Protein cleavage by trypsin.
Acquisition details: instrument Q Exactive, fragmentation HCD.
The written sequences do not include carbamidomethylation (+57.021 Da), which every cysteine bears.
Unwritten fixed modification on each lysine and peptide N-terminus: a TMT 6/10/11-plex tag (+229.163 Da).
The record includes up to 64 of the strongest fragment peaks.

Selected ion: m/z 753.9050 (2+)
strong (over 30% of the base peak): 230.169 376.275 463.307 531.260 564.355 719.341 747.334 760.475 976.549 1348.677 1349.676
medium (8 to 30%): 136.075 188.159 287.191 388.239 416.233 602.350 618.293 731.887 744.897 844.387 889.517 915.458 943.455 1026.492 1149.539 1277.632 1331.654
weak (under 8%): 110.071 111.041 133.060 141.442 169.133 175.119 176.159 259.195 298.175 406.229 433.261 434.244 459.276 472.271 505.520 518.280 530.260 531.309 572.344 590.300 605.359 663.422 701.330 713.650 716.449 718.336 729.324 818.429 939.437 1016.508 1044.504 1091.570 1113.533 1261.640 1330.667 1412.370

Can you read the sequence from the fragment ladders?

Precursor at m/z 753.9050 and 2+, hence neutral mass 1505.795 Da.

y ladder from the C-terminus, baseline water + proton = 19.018:
y1 376.275: +357.257 = K(+229.16)
y2 463.307: +87.032 = S
y3 564.355: +101.048 = T
y4 663.422: +99.067 = V
y5 760.475: +97.053 = P
y6 889.517: +129.042 = E
y7 976.549: +87.032 = S
y8 1091.570: +115.021 = D
How far from the last y ion to MH+? 415.23 = a gap that fits W, or A + D, or E + G, after taking off the terminal +229.16 (order open)

Reading from the N-terminal end, the b series starts at a proton (1.007):
b1 287.191: +286.184 = G with the terminal +229.16
b2 416.233: +129.042 = E
b3 531.260: +115.027 = D
b4 618.293: +87.033 = S
b5 747.334: +129.041 = E
b6 844.387: +97.053 = P
b7 943.455: +99.068 = V
b8 1044.504: +101.049 = T
End of the b ladder to MH+ - H2O: 444.29 = a gap that fits K(+229.16) + S (order open)

The spectrum matches GEDSEPVTSK, whose calculated mass is 1505.798 Da.

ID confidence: near certain
Fragment matches:
* 376.275 = y_1
* 463.307 = y_2
* 564.355 = y_3
* 663.422 = y_4
* 760.475 = y_5
* 889.517 = y_6
* 976.549 = y_7
* 1091.570 = y_8
* 287.191 = b_1
* 416.233 = b_2
* 531.260 = b_3
* 618.293 = b_4
* 747.334 = b_5
* 844.387 = b_6
* 943.455 = b_7
* 1044.504 = b_8
* 729.324 = b_5-H2O
* 1026.492 = b_8-H2O
* 1113.533 = b_9-H2O
* 259.195 = a_1
* 388.239 = a_2
* 590.300 = a_4
* 719.341 = a_5
* 915.458 = a_7
* 1016.508 = a_8
* 744.897 = p-H2O^2+
* 298.175 = internal PVT
* 230.169 = intact tag